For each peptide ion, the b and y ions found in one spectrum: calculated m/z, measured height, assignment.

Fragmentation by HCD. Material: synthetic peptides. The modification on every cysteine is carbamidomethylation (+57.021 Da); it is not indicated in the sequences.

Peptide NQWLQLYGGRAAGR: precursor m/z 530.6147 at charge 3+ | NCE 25
243.109[240] "b2", 322.683[50] "y7 2+", 404.215[80] "y8 2+", 429.188[80] "b3", 460.757[110] "y9 2+", 524.786[330] "y10 2+", 542.272[20] "b4", 581.328[560] "y11 2+",
674.368[1000] "y12 2+"

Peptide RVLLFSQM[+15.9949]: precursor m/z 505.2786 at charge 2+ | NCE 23
166.053[890] "y1", 256.177[50] "b2", 294.112[190] "y2", 315.210[30] "b5 2+", 358.726[30] "b6 2+", 369.261[220] "b3", 381.144[500] "y3", 422.756[20] "b7 2+",
482.345[570] "b4", 528.212[300] "y4", 629.413[1000] "b5", 641.296[110] "y5", 716.445[390] "b6", 754.380[40] "y6", 844.504[970] "b7"

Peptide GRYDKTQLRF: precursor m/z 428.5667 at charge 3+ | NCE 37
166.086[50] "y1", 214.130[320] "b2", 322.187[160] "y2", 361.185[120] "b6 2+", 377.193[100] "b3", 435.271[520] "y3", 492.220[1000] "b4", 563.330[690] "y4",
620.315[380] "b5", 664.378[440] "y5", 721.363[10] "b6", 792.473[20] "y6", 907.500[10] "y7"

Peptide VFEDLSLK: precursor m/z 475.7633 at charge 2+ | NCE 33
147.113[190] "y1", 247.144[160] "b2", 260.197[220] "y2", 347.229[340] "y3", 426.229[50] "y7 2+", 460.313[320] "y4", 575.340[340] "y5", 704.383[1000] "y6",
851.451[780] "y7"

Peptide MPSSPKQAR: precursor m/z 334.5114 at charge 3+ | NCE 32
175.119[250] "y1", 246.156[140] "y2", 300.185[460] "y5 2+", 343.701[180] "y6 2+", 374.215[450] "y3", 387.217[130] "y7 2+", 435.743[170] "y8 2+", 502.310[260] "y4",
599.362[870] "y5", 686.394[430] "y6", 773.426[1000] "y7"

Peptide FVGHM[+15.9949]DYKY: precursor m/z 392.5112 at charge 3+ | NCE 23
182.081[80] "y1", 221.116[10] "b4 2+", 247.144[80] "b2", 310.176[40] "y2", 368.155[10] "y5 2+", 436.684[80] "y6 2+", 465.195[1000] "y7 2+", 473.239[90] "y3",
514.729[530] "y8 2+", 588.260[20] "b5", 735.302[50] "y5"

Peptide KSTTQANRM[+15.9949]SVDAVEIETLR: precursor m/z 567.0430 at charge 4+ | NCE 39
175.119[630] "y1", 216.134[40] "b2", 288.203[190] "y2", 389.251[470] "y3", 444.238[40] "b8 2+", 518.293[1000] "y4", 546.288[50] "b5", 561.272[90] "b10 2+",
610.806[80] "b11 2+", 617.325[40] "b6", 631.377[650] "y5", 650.330[60] "y17 3+", 668.320[680] "b12 2+", 689.848[200] "y12 2+", 703.838[320] "b13 2+", 753.372[70] "b14 2+",
760.420[600] "y6", 817.894[50] "b15 2+", 859.488[50] "y7"

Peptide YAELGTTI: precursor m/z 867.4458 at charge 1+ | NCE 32
233.150[200] "y2", 235.108[810] "b2", 334.197[20] "y3", 364.150[1000] "b3", 477.234[120] "b4", 504.303[60] "y5", 534.256[60] "b5", 635.304[30] "b6",
736.351[30] "b7"

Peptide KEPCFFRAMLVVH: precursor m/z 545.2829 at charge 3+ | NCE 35
156.077[1000] "y1", 255.145[200] "y2", 258.145[50] "b2", 354.214[30] "y3", 560.310[20] "y9 2+", 584.276[20] "b9 2+", 640.326[40] "y10 2+", 640.818[70] "b10 2+",
688.852[260] "y11 2+", 690.352[40] "b11 2+", 753.373[30] "y12 2+"

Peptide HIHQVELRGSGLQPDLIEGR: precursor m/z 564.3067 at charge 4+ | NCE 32
175.119[250] "y1", 232.140[360] "y2", 237.637[10] "y4 2+", 251.150[540] "b2", 258.638[90] "b4 2+", 294.179[30] "y5 2+", 308.172[30] "b5 2+", 361.183[480] "y3",
388.209[70] "b3", 400.219[240] "y7 2+", 405.551[20] "b11 3+", 474.267[480] "y4", 507.286[60] "b8 2+", 516.268[90] "b4", 579.312[80] "b10 2+", 587.351[630] "y5",
594.320[20] "b16 3+", 607.823[780] "b11 2+", 615.336[20] "b5", 664.365[540] "b12 2+", 699.378[20] "y13 2+", 702.378[400] "y6", 728.394[210] "b13 2+", 744.379[70] "b6",
799.431[1000] "y7", 820.442[30] "y15 2+", 834.434[110] "b15 2+", 1040.573[20] "y9"

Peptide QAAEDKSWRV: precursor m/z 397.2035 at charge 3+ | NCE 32
118.086[40] "y1", 200.103[20] "b2", 271.140[20] "b3", 274.153[20] "y4 2+", 274.187[110] "y2", 338.200[80] "y5 2+", 395.714[170] "y6 2+", 460.267[320] "y3",
495.754[170] "y8 2+", 531.272[60] "y9 2+", 536.762[10] "b9 2+", 547.299[1000] "y4", 675.394[180] "y5", 790.421[190] "y6", 919.463[70] "y7"